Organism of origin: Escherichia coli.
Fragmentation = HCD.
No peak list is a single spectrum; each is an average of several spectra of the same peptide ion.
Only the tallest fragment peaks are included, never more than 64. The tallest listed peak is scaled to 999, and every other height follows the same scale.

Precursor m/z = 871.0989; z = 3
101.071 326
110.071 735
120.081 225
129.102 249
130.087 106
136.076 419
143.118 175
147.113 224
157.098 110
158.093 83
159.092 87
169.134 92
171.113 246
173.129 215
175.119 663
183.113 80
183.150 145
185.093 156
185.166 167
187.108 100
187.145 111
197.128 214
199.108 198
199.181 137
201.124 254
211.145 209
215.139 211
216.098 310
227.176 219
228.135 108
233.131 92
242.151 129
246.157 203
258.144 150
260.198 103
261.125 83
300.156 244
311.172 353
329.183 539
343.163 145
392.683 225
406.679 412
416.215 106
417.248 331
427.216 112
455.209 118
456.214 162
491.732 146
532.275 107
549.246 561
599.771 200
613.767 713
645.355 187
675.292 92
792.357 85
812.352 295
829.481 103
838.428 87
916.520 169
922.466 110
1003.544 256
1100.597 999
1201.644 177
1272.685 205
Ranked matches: {"M[Oxidation]GHLYGHVADELATPSSAILDIER": "high"}
Modified residues: oxidation on M1
Intensity explained: 58%
Backbone bonds with an ion: 17 of 23
Organism: Escherichia coli
Residues whose order the peaks leave open: M1-L4, Y5-G6, A18-I19, I22-E23
Matched peaks: 175.12 y1+; 417.25 y3+; 532.28 y4+; 645.36 y5+; 829.48 y7+; 916.52 y8+; 1003.54 y9+; 1100.60 y10+; 1201.64 y11+; 1272.69 y12+; 455.21 b4+; 675.29 b6+; 812.35 b7+; 406.68 b7++; 456.21 b8++; 491.73 b9++; 549.25 b10++; 613.77 b11++; 158.09 y1-NH3+; 427.22 a4+; 143.12 internal-VA-CO; 157.10 internal-PS-CO; 171.11 internal-VA; 185.09 internal-PS; 199.11 internal-TP; 199.18 internal-IL-CO; 227.18 internal-IL; 343.16 internal-PSSA; 110.07 immonium H; 136.08 immonium Y